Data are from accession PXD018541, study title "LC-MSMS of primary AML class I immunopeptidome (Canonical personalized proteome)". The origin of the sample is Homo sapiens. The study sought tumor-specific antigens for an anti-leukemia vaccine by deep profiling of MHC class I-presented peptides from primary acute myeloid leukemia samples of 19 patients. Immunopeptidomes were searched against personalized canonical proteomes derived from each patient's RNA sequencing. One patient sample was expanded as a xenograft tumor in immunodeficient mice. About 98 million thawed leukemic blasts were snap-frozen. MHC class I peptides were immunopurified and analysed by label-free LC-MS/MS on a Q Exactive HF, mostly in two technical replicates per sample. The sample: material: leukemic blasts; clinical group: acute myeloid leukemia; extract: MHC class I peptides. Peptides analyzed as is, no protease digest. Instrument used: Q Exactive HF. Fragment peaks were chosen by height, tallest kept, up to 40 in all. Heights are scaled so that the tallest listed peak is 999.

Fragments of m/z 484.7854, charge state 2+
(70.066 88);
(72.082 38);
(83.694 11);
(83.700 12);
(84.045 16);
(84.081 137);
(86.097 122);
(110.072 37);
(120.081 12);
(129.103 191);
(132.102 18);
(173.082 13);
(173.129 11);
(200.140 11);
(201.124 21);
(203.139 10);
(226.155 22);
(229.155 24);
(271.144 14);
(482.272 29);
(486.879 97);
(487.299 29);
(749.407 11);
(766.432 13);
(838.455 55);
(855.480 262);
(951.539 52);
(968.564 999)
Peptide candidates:
- LPRDRQAL (firm)
Chemical formula: C41H73N15O12; Backbone bonds with an ion: 4 of 7; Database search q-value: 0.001; Precursor neutral mass: 967.556 Da; Residues the ladder does not order: P2-D4, R5-Q6
Assigned peaks: 132.102 is y1, 203.139 is y2, 487.299 is y4, 855.480 is y7, 482.272 is b4, 766.432 is b6, 838.455 is y7-NH3, 749.407 is b6-NH3, 968.564 is precursor, 70.066 is imm. P, 84.045 is imm. Q-NH3, 86.097 is imm. L/I